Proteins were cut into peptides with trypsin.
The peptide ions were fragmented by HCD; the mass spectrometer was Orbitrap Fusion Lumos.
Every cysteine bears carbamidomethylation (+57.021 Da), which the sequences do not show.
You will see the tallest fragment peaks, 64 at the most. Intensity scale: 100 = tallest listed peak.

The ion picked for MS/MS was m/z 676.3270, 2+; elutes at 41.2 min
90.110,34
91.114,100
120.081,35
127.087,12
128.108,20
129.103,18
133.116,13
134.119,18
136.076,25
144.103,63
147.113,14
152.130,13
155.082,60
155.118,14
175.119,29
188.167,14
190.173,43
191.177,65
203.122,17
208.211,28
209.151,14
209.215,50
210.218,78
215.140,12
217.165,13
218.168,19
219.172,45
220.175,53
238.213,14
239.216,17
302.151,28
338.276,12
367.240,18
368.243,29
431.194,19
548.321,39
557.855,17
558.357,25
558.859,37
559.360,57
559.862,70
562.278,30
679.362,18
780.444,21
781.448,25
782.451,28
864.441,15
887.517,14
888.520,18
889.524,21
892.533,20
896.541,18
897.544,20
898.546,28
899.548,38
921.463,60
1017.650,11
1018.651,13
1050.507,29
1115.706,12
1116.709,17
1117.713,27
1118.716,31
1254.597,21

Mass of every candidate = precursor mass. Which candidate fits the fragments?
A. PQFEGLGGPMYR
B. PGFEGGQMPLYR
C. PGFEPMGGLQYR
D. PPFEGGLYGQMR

B, that is, PGFEGGQMPLYR. Matched b and y ions stand at 2 for A, 10 for B, 7 for C and 2 for D.

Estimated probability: 99%
Annotation:
  120.081 imm F
  127.087 a2
  136.076 imm Y
  155.082 b2
  175.119 y1
  302.151 b3
  431.194 b4
  548.321 y4
  679.362 y5
  864.441 y7
  921.463 y8
  1050.507 y9
  1254.597 y11